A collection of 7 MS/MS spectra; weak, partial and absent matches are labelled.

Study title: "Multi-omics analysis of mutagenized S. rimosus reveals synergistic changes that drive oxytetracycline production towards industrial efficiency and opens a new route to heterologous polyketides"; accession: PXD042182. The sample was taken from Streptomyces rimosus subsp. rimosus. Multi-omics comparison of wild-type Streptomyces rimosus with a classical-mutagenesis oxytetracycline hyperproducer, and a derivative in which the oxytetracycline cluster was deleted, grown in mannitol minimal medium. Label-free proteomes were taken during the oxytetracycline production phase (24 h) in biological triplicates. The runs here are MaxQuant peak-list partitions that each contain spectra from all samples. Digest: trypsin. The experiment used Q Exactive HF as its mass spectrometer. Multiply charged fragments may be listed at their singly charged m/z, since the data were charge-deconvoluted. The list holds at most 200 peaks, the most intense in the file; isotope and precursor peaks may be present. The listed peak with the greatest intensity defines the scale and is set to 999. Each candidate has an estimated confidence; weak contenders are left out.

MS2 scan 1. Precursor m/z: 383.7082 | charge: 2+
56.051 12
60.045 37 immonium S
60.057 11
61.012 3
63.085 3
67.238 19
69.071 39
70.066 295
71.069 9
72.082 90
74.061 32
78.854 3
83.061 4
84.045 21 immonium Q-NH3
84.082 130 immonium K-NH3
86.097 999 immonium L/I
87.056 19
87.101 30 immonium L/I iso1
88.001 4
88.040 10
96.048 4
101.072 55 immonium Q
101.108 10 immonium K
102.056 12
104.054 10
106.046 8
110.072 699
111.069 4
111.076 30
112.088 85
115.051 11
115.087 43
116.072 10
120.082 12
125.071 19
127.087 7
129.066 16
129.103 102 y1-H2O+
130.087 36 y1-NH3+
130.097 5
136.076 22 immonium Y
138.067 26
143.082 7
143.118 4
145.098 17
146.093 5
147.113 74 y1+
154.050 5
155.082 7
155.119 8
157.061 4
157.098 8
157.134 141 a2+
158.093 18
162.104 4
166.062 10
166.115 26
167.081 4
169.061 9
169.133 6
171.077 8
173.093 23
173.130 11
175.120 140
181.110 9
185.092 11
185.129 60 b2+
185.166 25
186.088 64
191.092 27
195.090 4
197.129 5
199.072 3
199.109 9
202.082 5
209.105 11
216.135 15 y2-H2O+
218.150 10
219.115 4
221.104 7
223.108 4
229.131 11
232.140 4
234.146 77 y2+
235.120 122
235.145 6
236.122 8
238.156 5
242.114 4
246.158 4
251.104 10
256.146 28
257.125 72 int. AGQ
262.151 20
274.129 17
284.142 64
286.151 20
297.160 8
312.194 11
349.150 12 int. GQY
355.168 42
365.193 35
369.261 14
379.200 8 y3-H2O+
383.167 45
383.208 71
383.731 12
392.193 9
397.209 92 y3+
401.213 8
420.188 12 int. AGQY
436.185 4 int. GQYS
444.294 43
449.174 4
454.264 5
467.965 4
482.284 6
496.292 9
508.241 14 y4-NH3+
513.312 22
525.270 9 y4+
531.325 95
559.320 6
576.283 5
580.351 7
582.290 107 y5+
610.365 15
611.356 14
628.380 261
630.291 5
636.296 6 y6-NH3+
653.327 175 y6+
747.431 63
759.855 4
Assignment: IAGQYSK, 98%
PTMs: none; Precursor error: -0.3 ppm; Intensity explained: 42%; Source protein: Phospho-2-dehydro-3-deoxyheptonate aldolase (aroH2, A0ABY3Z8L0); Organism: Streptomyces rimosus; Order not fixed by the main ion series: none

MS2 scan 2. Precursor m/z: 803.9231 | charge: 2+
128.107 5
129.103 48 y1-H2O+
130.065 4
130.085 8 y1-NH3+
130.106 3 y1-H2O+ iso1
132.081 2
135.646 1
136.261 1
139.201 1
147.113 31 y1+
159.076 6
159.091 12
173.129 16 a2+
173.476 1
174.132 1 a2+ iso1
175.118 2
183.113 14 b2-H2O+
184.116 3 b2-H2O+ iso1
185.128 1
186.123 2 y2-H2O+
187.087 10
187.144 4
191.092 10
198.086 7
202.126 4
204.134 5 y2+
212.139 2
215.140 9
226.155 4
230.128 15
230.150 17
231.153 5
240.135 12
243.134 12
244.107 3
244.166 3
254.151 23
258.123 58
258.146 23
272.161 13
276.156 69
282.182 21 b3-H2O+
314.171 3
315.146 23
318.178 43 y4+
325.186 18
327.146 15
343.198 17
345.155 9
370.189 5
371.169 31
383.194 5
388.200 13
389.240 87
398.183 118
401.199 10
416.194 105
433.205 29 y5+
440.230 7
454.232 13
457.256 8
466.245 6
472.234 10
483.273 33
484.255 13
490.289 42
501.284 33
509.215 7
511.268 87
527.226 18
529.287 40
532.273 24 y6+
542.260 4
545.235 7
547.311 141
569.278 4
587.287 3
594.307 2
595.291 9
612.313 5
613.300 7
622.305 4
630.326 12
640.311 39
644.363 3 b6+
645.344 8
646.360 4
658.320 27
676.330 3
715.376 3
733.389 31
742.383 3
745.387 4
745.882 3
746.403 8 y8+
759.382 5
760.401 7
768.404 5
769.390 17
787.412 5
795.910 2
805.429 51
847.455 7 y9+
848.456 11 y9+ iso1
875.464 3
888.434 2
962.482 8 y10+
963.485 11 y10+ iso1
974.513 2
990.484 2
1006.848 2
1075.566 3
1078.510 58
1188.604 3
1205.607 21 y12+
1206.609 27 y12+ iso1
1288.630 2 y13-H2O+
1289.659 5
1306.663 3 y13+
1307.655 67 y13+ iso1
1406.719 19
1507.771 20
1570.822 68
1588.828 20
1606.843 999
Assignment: VTVTKDDTTIVDGGGK via the M+1 peak, 90%
PTMs: none; Intensity explained: 13%; Source protein: Chaperonin GroEL (groL2, A0ABY3Z609); Organism: Streptomyces rimosus; Order not fixed by the main ion series: V1-V3, K5-D6, T9-I10

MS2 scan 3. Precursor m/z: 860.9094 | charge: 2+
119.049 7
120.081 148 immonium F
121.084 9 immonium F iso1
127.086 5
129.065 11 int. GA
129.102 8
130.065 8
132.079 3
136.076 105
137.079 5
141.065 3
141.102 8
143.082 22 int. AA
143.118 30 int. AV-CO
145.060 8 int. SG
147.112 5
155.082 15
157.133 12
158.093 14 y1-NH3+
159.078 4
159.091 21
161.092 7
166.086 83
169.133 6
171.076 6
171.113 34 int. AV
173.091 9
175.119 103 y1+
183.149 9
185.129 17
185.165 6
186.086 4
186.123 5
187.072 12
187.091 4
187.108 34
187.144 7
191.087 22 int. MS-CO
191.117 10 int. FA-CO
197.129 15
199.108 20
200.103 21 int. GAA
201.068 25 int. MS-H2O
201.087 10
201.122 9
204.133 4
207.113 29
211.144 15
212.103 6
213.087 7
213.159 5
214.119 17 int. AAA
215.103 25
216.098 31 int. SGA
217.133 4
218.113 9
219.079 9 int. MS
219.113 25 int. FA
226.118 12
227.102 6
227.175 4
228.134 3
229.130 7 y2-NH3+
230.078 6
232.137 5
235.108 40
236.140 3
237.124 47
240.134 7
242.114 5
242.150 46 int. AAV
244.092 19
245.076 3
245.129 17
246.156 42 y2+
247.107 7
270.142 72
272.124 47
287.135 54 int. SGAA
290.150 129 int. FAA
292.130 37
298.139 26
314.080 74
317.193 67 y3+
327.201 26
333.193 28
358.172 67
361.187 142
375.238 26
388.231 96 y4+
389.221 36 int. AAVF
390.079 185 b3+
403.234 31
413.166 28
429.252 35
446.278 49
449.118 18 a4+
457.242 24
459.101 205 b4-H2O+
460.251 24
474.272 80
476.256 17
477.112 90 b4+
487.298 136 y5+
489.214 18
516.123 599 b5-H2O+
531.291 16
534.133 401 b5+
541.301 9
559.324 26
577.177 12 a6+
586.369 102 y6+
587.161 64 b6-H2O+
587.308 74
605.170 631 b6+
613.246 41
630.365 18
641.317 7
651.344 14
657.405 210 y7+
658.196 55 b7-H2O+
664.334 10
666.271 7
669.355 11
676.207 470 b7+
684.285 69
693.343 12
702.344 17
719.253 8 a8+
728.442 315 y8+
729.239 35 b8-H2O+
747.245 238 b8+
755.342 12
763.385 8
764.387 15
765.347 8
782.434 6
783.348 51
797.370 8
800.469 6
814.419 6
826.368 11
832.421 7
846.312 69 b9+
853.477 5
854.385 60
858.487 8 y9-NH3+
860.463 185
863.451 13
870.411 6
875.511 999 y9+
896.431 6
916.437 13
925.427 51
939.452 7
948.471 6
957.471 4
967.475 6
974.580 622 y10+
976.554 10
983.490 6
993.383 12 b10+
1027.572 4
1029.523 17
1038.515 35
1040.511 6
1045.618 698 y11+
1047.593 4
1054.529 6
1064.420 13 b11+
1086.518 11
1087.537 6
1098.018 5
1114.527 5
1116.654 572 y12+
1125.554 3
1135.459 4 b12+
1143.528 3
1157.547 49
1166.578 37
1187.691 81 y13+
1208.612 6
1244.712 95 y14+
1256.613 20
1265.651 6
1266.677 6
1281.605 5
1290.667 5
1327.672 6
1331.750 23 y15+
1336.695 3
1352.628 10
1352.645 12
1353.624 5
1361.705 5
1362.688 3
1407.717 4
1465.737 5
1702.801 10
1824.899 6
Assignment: C(+39.99)DMSGAAAVFAAVVAAAR, 70%

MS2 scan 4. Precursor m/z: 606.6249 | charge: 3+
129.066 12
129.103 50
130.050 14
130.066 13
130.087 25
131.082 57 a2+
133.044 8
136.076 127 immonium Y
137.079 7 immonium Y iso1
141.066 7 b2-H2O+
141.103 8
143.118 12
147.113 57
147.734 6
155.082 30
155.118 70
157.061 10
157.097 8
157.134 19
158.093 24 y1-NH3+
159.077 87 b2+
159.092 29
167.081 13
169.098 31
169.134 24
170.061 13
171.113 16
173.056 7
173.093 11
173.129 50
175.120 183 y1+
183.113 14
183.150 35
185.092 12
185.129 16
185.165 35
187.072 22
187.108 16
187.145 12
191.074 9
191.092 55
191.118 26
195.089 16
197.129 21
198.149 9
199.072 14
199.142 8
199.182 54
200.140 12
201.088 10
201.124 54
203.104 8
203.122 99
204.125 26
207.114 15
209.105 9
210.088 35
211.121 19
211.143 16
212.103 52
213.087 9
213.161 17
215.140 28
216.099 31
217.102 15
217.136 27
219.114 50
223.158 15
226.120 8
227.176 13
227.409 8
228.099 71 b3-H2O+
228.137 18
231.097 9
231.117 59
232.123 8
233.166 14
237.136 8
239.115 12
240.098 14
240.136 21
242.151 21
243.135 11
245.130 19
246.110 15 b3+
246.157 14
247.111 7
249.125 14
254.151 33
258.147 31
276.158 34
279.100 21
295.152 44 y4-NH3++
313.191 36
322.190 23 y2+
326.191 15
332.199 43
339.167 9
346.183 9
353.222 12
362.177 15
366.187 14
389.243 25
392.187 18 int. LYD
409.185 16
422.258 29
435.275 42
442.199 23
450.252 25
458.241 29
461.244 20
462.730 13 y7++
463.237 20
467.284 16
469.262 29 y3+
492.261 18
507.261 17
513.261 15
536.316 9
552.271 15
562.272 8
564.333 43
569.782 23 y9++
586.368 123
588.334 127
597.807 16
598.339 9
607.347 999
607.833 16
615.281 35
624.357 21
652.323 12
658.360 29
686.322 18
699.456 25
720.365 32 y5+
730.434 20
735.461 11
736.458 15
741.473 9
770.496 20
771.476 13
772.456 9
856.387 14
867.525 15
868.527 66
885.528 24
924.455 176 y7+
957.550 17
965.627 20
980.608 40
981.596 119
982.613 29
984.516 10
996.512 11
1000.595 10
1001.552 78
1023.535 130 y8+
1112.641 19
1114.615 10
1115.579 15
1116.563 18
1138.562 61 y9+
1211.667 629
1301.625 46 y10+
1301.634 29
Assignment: ASSASLYDVGFNHFFR, 99%
PTMs: none; Precursor error: -0.2 ppm; Intensity explained: 19%; Source protein: Pyruvate dehydrogenase E1 component (aceE1, A0ABY3Z6V9); Organism: Streptomyces rimosus; Order not fixed by the main ion series: A1-S2, A4-L6, G10-F11, N12-H13

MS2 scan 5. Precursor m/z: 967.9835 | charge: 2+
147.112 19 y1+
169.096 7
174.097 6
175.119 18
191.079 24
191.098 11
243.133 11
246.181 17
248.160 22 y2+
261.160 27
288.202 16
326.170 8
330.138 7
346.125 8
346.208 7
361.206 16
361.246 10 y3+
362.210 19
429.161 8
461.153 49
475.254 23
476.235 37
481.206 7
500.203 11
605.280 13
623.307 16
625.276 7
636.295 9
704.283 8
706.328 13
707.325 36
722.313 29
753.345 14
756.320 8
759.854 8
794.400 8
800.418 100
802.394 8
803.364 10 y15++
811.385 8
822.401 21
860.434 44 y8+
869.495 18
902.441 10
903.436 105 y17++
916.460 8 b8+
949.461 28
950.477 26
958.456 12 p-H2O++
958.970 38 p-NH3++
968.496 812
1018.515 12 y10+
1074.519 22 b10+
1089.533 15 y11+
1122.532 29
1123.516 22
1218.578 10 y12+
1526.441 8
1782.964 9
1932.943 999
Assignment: KSLQMQEAGTPSDEALTK via the M+1 peak, 99%
PTMs: none; Intensity explained: 11%; Source protein: Ectoine hydroxylase (SRIMR7_31765, A0ABY3Z8V4); Organism: Streptomyces rimosus; Order not fixed by the main ion series: S2-L3, Q4-Q6, G9-T10, P11-A15

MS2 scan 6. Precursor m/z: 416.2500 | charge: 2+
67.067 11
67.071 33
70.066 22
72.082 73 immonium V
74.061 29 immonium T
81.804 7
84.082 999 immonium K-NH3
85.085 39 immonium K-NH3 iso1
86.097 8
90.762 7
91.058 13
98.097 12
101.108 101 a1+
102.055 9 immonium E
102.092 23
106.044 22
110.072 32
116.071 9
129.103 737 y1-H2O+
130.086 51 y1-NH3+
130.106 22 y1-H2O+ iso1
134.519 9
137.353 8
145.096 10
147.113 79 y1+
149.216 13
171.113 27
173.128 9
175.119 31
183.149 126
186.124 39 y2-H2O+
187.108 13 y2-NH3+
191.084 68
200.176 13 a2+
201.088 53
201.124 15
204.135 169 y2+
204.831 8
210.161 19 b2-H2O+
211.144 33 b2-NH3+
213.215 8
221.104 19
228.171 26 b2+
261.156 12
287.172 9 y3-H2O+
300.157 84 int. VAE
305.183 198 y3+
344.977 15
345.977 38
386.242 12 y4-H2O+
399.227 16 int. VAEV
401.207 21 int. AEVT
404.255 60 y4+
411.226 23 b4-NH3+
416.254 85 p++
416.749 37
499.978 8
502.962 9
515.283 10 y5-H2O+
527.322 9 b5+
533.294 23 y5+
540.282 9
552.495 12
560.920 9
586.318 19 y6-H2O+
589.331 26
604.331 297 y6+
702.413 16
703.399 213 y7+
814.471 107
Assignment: KVAEVTGK, 99%
PTMs: none; Precursor error: -0.9 ppm; Intensity explained: 80%; Source protein: AAA ATPase forming ring-shaped complexes (arc, A0ABY3ZAC1); Organism: Streptomyces rimosus; Order not fixed by the main ion series: none

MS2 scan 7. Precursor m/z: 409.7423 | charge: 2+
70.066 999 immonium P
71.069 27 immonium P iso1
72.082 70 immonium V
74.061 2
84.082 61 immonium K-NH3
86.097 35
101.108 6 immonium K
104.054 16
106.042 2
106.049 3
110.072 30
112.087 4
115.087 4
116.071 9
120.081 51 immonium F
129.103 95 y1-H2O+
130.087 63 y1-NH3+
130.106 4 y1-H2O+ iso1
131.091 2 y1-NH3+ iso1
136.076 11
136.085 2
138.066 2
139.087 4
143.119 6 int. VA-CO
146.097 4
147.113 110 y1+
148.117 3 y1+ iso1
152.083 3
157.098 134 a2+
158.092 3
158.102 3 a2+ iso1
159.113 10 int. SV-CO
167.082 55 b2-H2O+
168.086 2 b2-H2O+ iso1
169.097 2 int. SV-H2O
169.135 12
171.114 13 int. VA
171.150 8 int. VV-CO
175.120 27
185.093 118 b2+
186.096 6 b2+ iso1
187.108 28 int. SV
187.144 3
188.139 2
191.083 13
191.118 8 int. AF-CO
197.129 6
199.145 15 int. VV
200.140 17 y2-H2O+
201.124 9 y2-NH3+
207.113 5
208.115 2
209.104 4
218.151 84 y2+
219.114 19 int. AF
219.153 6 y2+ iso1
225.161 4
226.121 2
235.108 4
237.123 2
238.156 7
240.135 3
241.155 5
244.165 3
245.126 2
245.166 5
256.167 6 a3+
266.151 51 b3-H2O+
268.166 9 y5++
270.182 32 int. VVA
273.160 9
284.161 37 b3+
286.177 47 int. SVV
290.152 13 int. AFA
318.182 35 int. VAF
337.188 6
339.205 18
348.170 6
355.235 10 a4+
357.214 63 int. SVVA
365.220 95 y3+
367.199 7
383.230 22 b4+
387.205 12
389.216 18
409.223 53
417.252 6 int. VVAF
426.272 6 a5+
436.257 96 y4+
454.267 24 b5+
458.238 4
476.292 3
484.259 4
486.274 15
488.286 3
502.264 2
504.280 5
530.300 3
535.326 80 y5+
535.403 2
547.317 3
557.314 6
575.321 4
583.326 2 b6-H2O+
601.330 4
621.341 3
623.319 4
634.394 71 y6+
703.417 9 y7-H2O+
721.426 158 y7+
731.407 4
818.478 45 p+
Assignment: PSVVAFAK, 99%
PTMs: none; Precursor error: +0.3 ppm; Intensity explained: 87%; Order not fixed by the main ion series: none